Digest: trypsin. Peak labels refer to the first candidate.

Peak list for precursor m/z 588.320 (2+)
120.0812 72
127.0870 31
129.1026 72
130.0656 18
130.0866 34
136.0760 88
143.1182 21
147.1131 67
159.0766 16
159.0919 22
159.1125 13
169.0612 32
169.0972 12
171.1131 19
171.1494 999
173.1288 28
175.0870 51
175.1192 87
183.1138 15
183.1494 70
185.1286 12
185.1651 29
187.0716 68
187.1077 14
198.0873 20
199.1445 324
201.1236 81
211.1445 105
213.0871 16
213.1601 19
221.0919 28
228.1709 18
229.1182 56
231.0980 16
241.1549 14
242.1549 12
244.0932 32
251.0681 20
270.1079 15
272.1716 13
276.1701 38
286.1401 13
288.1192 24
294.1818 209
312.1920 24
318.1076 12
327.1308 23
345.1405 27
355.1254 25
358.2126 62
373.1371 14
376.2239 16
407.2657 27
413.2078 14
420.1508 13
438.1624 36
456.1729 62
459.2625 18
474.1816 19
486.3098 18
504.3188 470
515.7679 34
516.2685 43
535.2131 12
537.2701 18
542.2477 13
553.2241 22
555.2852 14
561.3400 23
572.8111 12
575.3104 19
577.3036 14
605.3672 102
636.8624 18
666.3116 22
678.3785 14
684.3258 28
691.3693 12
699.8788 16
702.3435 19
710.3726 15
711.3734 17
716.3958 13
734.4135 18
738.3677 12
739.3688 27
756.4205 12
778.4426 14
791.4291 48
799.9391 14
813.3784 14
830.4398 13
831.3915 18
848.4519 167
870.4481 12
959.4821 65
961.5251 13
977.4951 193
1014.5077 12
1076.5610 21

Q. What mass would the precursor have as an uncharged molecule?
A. Result 1174.625 Da; calc: (m/z − 1.00728) × 2.

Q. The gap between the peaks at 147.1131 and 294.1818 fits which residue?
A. Delta = 147.0687; match: phenylalanine (F) (residue mass 147.0684).

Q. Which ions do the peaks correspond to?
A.
- 147.1131: y1
- 294.1818: y2
- 407.2657: y3
- 504.3188: y4
- 605.3672: y5
- 734.4135: y6
- 791.4291: y7
- 848.4519: y8
- 977.4951: y9
- 1076.5610: y10
- 199.1445: b2
- 129.1026: y1-H2O
- 130.0866: y1-NH3
- 276.1701: y2-H2O
- 486.3098: y4-H2O
- 716.3958: y6-H2O
- 830.4398: y8-H2O
- 959.4821: y9-H2O
- 171.1494: a2
- 159.0766: EG-CO internal
- 169.0612: EG-H2O internal
- 183.1494: PL-CO internal
- 187.0716: EG internal
- 201.1236: VE-CO internal
- 211.1445: PL internal
- 213.0871: ET-H2O internal
- 229.1182: VE internal
- 231.0980: ET internal
- 244.0932: EGG internal
- 270.1079: GET-H2O internal
- 286.1401: VEG internal
- 288.1192: GET internal
- 312.1920: TPL internal
- 345.1405: GGET internal
- 358.2126: PLF internal
- 373.1371: EGGE internal
- 459.2625: TPLF internal
- 120.0812: immonium F

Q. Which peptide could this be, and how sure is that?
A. VVEGGETPLFK
Chance of being right: 99%

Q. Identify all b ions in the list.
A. b2.

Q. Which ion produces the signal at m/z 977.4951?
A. What appears at m/z 977.4951 is y9, namely the last 9 residues (EGGETPLFK), charge 1+.